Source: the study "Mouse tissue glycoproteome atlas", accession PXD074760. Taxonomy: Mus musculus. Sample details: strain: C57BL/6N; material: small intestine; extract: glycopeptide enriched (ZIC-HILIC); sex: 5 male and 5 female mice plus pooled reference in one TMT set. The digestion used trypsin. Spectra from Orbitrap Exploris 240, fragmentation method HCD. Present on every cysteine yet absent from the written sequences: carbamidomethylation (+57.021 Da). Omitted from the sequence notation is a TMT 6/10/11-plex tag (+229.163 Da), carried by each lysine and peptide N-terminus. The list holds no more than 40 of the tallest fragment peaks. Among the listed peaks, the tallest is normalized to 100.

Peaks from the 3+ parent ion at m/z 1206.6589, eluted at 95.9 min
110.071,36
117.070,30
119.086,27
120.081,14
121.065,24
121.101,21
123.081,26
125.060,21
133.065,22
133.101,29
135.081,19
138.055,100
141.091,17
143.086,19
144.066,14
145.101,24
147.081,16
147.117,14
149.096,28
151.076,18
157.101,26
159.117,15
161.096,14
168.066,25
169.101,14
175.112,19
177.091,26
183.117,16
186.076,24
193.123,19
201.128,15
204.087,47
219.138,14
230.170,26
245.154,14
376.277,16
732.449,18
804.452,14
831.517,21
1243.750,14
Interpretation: TLSCLSTSTDAASVVHSTDLVVEAIVENLK
How sure: possible, 60%
Could also be: none close
Observed mass: 3616.955 Da
Annotation:
ion	m/z
y1+	376.277
y4+	732.449
y5+	831.517
y9+	1243.750
b5+	804.452
imm. H	110.071
whole tag	230.170